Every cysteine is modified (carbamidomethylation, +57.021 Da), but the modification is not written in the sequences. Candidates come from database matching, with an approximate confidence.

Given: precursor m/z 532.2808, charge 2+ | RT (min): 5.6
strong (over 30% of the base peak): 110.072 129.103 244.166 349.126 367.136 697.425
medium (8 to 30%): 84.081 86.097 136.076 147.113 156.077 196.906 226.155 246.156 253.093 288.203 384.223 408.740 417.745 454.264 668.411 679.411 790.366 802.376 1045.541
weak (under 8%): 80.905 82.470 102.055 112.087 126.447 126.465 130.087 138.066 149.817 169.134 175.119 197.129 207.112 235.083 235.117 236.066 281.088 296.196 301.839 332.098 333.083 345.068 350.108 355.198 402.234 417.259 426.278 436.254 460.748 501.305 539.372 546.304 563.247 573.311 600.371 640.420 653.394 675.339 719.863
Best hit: NDHPVVGTPK (confidence 0.99)
Monoisotopic mass: 1062.5458 Da
Cleavages seen: 7 of 9
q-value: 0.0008
From protein: Multicopper oxidase (SMACR_03042, A0A8S8ZTW7)
Position in protein: 89-98
Organism: Sordaria macrospora
Neutral mass: 1062.547 Da
Marked peaks: 147.113 y1, 244.166 y2, 402.234 y4, 501.305 y5, 600.371 y6, 697.425 y7, 417.745 y8++, 367.136 b3, 129.103 y1-H2O, 130.087 y1-NH3, 226.155 y2-H2O, 384.223 y4-H2O, 679.411 y7-H2O, 408.740 y8-H2O++, 349.126 b3-H2O, 350.108 b3-NH3, 169.134 int. PV-CO, 197.129 int. PV, 235.117 int. HP, 253.093 int. DH, 296.196 int. PVV, 355.198 int. VGTP, 454.264 int. PVVGT, 84.081 Imm-K-NH3, 110.072 Imm-H

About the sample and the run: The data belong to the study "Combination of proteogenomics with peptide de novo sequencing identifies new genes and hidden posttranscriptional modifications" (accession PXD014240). The sample was prepared from Sordaria macrospora. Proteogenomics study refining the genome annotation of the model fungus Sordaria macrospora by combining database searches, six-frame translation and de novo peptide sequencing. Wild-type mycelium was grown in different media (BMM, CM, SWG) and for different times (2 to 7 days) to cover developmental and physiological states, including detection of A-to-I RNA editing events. The digest was prepared with trypsin.